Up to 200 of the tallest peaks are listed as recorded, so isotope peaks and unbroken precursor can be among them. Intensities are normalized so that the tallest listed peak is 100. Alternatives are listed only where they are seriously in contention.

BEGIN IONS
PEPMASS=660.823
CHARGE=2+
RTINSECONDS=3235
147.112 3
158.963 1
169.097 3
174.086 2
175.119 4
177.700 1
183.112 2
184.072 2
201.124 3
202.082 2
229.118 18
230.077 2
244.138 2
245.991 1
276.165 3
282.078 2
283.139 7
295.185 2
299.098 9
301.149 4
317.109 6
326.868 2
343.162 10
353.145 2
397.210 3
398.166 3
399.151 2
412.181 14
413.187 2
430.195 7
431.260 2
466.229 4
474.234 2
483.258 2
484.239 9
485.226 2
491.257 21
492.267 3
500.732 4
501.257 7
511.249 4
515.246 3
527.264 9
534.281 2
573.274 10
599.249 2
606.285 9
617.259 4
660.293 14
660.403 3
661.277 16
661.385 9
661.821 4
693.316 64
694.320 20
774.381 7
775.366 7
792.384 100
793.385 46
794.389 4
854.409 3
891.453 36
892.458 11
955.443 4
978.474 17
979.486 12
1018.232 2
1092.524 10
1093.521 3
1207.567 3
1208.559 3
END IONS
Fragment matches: 175.119 y1 +R, 276.165 y2 +T, 491.257 y4 +NT, 606.285 y5 +D, 693.316 y6 +S, 792.384 y7 +V, 891.453 y8 +V, 978.474 y9 +S, 1092.524 y10 +N, 1207.567 y11 +D, 229.118 b2 +LD, 343.162 b3 +N, 430.195 b4 +S, 474.234 y4-NH3, 774.381 y7-H2O, 775.366 y7-NH3, 412.181 b4-H2O, 511.249 b5-H2O, 201.124 a2, 174.086 int(NS-CO), 184.072 int(NS-H2O), 202.082 int(NS), 230.077 int(DN), 283.139 int(NSV-H2O), 299.098 int(DNS-H2O), 301.149 int(NSV), 317.109 int(DNS), 413.187 b4-H2O iso1, 694.320 y6 iso1, 793.385 y7 iso1, 794.389 y7 iso2, 892.458 y8 iso1, 1093.521 y10 iso1
Top hit: LDNSVVSDNTTR (confidence 99%)
Chemical formula: C52H89N17O23
Theoretical neutral mass: 1319.6317 Da
Source protein: Pilus formation protein N-terminal domain-containing protein (B9G79_03065, A0A1Z3ND59)
Organism: Bdellovibrio bacteriovorus
Observed mass: 1319.631 Da

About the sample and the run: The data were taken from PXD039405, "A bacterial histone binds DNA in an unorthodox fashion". Conditions of this sample: organism: Bdellovibrio bacteriovorus; material: cells; extract: whole cell extract; method: Q Exactive, HCD, 120 min gradient. The enzyme used for digestion was trypsin. For these spectra the fragmentation method was HCD.